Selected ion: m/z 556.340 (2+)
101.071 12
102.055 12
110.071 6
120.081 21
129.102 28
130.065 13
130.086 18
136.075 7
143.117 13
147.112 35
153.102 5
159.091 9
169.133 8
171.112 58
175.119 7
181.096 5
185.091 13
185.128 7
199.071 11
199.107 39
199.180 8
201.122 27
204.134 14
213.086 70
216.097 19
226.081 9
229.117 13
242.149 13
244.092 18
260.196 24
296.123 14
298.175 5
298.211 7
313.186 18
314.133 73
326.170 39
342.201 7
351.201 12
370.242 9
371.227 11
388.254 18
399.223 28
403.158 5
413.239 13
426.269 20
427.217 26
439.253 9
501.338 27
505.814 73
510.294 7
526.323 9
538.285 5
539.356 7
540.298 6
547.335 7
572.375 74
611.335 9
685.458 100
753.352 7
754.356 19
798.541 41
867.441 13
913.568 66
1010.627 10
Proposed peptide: TPDIIALQIK
How sure: 99%
Mods: none; Elemental formula: C51H90N12O15; Bond coverage: 9 of 9; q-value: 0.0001
Peak identities:
- 685.458: y6
- 572.375: y5
- 314.133: b3
- 505.814: y9 2+
- 213.086: internal PD
- 913.568: y8
- 171.112: a2
- 798.541: y7
- 326.170: internal PDI
- 199.107: b2
- 147.112: y1
- 129.102: y1-H2O
- 399.223: a4
- 201.122: internal DI-CO
- 501.338: y4
- 427.217: b4
- 260.196: y2
- 426.269: internal IALQ
- 130.086: y1-NH3
- 388.254: y3
- 313.186: internal ALQ
- 296.123: b3-H2O
- 413.239: internal DIIA
- 229.117: internal DI
- 185.091: internal PD-CO
- 242.149: internal LQ
- 101.071: Q immonium
- 371.227: y3-NH3
- 1010.627: y9
- 611.335: b6
- 370.242: y3-H2O
- 439.253: internal PDII
- 298.211: internal IIA
- 510.294: internal PDIIA
- 185.128: internal IA
- 547.335: precursor-H2O 2+
- 342.201: internal DII
- 540.298: b5
- 181.096: b2-H2O

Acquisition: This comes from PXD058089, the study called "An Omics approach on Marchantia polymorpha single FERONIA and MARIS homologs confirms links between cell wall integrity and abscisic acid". The origin of the sample is Marchantia polymorpha. Experimental condition: run type: fraction series; material: thallus with rhizoids; pooled conditions: Tak-1, Tak-2, Mpfer-1, Mpmri-1; extract: strong cation exchange fractionation; fraction: SCX fraction 7. The proteins were cleaved with trypsin. Instrument: Q Exactive Plus; fragmentation: HCD.